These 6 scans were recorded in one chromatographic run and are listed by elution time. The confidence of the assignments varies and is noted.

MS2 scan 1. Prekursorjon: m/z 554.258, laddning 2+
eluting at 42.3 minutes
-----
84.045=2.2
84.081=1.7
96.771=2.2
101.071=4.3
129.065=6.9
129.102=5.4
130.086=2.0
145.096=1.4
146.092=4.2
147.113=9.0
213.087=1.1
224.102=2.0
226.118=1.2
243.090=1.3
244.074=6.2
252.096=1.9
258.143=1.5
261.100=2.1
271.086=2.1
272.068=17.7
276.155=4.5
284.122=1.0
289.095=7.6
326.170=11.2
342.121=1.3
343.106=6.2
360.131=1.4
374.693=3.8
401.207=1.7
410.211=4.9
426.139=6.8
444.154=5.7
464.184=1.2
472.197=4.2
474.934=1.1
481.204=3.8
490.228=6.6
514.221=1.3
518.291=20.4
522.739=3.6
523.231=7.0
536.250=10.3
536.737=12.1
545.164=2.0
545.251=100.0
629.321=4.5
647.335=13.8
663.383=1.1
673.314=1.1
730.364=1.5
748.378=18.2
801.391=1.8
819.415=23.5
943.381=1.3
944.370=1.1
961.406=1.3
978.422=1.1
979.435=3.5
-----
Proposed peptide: QC[+57.0215]ATEGK[+57.0215]EK (medium, 75%)
Observed mass: 1106.501 Da
Marked peaks: {"147.113": "y1", "276.155": "y2", "518.291": "y4", "647.335": "y5", "748.378": "y6", "374.693": "y6(2+)", "819.415": "y7", "410.211": "y7(2+)", "979.435": "y8", "490.228": "y8(2+)", "289.095": "b2", "360.131": "b3", "961.406": "b8", "481.204": "b8(2+)", "129.102": "y1-18", "130.086": "y1-17", "258.143": "y2-18", "629.321": "y5-18", "730.364": "y6-18", "401.207": "y7-18(2+)", "271.086": "b2-18", "272.068": "b2-17", "342.121": "b3-18", "343.106": "b3-17", "444.154": "b4-17", "943.381": "b8-18", "944.370": "b8-17", "472.197": "b8-18(2+)", "101.071": "a1", "261.100": "a2", "545.251": "precursor-18(2+)", "84.045": "Imm-E-18", "84.081": "Imm-K-17"}

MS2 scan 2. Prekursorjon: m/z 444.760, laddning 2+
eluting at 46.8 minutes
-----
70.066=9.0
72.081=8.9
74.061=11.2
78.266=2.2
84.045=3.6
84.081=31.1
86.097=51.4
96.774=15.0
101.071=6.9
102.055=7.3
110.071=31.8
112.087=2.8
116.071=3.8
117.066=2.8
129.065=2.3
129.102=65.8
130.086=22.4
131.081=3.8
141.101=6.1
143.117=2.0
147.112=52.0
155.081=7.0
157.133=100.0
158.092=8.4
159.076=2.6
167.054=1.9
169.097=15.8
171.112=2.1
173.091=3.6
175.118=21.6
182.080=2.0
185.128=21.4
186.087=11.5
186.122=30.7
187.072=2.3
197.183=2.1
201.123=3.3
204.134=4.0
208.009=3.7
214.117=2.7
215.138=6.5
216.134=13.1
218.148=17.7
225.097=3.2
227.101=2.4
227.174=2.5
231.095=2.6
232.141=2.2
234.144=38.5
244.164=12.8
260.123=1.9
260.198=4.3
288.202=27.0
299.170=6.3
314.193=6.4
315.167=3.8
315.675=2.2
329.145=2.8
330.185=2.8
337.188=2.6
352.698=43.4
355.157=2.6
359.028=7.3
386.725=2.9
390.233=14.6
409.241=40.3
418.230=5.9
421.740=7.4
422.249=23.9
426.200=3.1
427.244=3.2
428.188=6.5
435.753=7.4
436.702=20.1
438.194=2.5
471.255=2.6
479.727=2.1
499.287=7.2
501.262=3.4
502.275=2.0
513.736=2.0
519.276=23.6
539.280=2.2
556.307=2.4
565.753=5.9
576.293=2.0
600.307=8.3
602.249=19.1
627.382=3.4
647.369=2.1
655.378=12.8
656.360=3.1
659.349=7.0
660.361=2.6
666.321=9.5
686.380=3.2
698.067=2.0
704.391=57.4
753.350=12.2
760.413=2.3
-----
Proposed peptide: AIK[+57.0215]EGVSK (medium, 75%)
Observed mass: 887.505 Da
Marked peaks: {"147.112": "y1", "234.144": "y2", "390.233": "y4", "519.276": "y5", "704.391": "y6", "352.698": "y6(2+)", "409.241": "y7(2+)", "185.128": "b2", "499.287": "b4", "556.307": "b5", "655.378": "b6", "129.102": "y1-18", "130.086": "y1-17", "216.134": "y2-18", "501.262": "y5-18", "686.380": "y6-18", "539.280": "b5-17", "157.133": "a2", "627.382": "a6", "435.753": "precursor-18(2+)", "159.076": "int EG-28", "187.072": "int EG", "315.167": "int K[+57.0215]E", "471.255": "int K[+57.0215]EGV", "72.081": "Imm-V", "84.045": "Imm-E-18", "84.081": "Imm-K-17", "86.097": "Imm-L/I", "102.055": "Imm-E"}

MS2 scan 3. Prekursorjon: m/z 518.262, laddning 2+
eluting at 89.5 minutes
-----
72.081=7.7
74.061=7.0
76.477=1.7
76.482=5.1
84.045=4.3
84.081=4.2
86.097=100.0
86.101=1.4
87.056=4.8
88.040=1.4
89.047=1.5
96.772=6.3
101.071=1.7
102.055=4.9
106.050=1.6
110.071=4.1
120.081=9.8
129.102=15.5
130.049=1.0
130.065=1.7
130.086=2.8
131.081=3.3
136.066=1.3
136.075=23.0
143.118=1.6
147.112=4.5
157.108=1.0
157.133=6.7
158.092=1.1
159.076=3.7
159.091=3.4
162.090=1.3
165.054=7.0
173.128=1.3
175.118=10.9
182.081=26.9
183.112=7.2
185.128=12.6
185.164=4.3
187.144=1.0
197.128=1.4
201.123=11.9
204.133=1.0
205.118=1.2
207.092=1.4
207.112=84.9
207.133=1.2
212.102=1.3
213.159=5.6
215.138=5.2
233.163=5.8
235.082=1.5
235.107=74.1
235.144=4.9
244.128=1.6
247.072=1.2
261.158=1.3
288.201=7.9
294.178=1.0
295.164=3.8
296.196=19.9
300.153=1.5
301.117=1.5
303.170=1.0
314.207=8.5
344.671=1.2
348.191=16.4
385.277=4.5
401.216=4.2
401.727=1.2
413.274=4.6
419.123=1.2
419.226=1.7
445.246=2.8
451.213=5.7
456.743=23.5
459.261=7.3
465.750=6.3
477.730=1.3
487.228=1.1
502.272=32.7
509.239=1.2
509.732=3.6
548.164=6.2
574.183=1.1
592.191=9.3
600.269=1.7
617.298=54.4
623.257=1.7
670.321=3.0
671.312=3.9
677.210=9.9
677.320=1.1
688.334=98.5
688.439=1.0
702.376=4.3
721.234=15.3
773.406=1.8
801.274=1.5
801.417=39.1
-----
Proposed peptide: SFIADGNK[+27.9949]R (fairly high, 90%)
Explained intensity: 61%; Observed mass: 1034.509 Da
Marked peaks: {"175.118": "y1", "445.246": "y3", "502.272": "y4", "617.298": "y5", "688.334": "y6", "344.671": "y6(2+)", "801.417": "y7", "401.216": "y7(2+)", "235.107": "b2", "348.191": "b3", "419.226": "b4", "157.108": "y1-18", "158.092": "y1-17", "600.269": "y5-17", "670.321": "y6-18", "671.312": "y6-17", "207.112": "a2", "157.133": "int IA-28", "185.128": "int IA", "233.163": "int FI-28", "261.158": "int FI", "300.153": "int IAD", "86.097": "Imm-L/I", "87.056": "Imm-N", "88.040": "Imm-D", "120.081": "Imm-F"}

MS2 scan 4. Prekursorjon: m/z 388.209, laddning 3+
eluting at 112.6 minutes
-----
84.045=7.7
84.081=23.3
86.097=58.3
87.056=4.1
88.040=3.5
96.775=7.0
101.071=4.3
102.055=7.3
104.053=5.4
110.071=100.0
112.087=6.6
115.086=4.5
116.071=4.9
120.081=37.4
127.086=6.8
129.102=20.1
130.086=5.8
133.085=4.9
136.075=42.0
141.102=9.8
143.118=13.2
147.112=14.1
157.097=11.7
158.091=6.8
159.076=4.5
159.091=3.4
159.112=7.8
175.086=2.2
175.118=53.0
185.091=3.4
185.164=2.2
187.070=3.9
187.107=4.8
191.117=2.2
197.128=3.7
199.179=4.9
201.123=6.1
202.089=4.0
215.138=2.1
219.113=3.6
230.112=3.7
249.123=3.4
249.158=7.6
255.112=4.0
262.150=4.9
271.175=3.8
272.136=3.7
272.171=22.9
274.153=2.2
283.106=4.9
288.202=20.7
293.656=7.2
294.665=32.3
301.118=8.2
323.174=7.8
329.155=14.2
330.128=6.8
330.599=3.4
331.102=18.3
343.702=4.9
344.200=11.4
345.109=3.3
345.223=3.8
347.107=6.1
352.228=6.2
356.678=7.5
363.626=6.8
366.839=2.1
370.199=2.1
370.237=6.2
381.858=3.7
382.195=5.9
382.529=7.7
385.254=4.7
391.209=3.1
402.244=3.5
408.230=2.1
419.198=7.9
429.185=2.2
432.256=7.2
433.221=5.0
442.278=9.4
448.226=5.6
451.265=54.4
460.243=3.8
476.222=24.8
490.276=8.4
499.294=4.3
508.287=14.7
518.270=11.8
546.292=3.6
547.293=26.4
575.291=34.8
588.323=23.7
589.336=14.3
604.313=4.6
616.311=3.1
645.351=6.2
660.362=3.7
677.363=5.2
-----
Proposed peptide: RD[+57.0215]FVHYLR (low, 40%) / [+57.0215]-RDFVHYLR (very low, 25%)
The doubt is over which residue is modified.
Observed mass: 1161.605 Da
Marked peaks (top candidate): {"175.118": "y1", "288.202": "y2", "451.265": "y3", "588.323": "y4", "294.665": "y4(2+)", "344.200": "y5(2+)", "329.155": "b2", "476.222": "b3", "575.291": "b4", "356.678": "b5(2+)", "158.091": "y1-17", "271.175": "y2-17", "448.226": "a3", "547.293": "a4", "382.529": "precursor-17(3+)", "86.097": "Imm-L/I", "110.071": "Imm-H", "112.087": "Imm-R-17", "120.081": "Imm-F", "136.075": "Imm-Y"}

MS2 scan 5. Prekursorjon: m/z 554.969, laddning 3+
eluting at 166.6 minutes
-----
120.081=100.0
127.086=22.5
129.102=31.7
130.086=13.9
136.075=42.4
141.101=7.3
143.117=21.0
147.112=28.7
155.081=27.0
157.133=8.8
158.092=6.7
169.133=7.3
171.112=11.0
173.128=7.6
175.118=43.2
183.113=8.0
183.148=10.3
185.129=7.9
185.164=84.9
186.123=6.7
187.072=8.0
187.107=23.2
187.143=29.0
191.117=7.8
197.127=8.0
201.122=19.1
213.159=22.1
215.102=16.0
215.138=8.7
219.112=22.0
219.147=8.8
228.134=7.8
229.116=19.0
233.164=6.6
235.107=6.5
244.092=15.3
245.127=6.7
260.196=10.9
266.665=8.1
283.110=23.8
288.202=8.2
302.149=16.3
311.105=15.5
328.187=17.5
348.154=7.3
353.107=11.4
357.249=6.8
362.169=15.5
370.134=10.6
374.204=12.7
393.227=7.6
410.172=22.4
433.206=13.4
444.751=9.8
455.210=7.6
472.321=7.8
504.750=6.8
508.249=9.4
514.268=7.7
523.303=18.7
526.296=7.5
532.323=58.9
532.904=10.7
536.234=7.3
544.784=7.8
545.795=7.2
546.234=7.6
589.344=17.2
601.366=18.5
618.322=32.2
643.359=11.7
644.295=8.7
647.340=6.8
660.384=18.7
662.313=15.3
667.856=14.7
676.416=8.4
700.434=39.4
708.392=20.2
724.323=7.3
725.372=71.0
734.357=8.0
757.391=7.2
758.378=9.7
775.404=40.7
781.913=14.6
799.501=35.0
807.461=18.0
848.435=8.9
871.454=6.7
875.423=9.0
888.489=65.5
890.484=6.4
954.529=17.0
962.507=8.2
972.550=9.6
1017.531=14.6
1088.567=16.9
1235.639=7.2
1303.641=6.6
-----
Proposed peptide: [+57.0215]-LKEM[+15.9949]SLLDQPFIR (low, 60%) / LK[+57.0215]EM[+15.9949]SLLDQPFIR (very low, 10%)
The doubt is over which residue is modified.
Observed mass: 1661.885 Da
Marked peaks (top candidate): {"175.118": "y1", "288.202": "y2", "532.323": "y4", "266.665": "y4(2+)", "660.384": "y5", "1235.639": "y10", "618.322": "y10(2+)", "171.112": "b1", "662.313": "b5", "775.404": "b6", "888.489": "b7", "444.751": "b7(2+)", "158.092": "y1-17", "643.359": "y5-17", "141.101": "b2-18(2+)", "644.295": "b5-18", "757.391": "b6-18", "758.378": "b6-17", "871.454": "b7-17", "143.117": "a1", "120.081": "Imm-F"}

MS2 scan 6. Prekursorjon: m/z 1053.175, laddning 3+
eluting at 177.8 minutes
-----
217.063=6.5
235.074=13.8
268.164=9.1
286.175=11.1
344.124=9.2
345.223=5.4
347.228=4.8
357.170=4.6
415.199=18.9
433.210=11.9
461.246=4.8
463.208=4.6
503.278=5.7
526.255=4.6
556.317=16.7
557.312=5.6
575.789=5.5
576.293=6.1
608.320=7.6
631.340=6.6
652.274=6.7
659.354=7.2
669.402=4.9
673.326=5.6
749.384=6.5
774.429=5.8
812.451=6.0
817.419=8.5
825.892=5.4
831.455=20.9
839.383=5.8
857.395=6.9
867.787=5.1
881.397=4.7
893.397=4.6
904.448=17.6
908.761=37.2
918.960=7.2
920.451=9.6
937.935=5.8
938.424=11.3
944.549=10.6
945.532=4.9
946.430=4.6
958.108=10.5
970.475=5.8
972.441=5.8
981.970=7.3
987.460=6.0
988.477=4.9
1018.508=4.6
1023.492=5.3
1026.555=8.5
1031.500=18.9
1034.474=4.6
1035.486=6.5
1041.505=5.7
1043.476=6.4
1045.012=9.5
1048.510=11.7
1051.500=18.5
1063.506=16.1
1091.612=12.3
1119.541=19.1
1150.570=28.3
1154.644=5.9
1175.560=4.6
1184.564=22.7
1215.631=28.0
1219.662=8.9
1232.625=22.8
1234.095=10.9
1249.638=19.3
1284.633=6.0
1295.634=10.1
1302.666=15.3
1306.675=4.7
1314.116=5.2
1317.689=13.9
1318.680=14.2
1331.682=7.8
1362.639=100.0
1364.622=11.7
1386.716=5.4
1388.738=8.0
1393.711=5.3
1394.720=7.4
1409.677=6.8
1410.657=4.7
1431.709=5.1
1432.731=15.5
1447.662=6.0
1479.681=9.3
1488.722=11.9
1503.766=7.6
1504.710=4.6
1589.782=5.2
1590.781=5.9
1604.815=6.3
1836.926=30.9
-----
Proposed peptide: HLVEEGSEGLVVC[+57.0215]GTTGESPTLSWQEQVK at M+1 (high, 99%)
Explained intensity: 23%; Observed mass: 3156.503 Da (M+1 peak)
Marked peaks: {"503.278": "y4", "631.340": "y5", "817.419": "y6", "904.448": "y7", "1215.631": "y10", "608.320": "y10(2+)", "1302.666": "y11", "1431.709": "y12", "1488.722": "y13", "1589.782": "y14", "881.397": "b8", "938.424": "b9", "1051.500": "b10", "526.255": "b10(2+)", "1150.570": "b11", "575.789": "b11(2+)", "1249.638": "b12", "1409.677": "b13", "461.246": "b4-18", "825.892": "b16-18(2+)", "1447.662": "b27-17(2+)", "576.293": "b11(2+) isotope", "1590.781": "y14 isotope"}

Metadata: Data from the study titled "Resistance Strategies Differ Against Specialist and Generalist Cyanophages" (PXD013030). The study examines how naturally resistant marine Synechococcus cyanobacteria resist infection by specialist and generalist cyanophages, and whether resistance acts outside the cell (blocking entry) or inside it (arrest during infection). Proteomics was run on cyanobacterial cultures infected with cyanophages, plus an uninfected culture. The protein sample was treated with trypsin for digestion. Mass spectrometer Q Exactive, fragmentation HCD.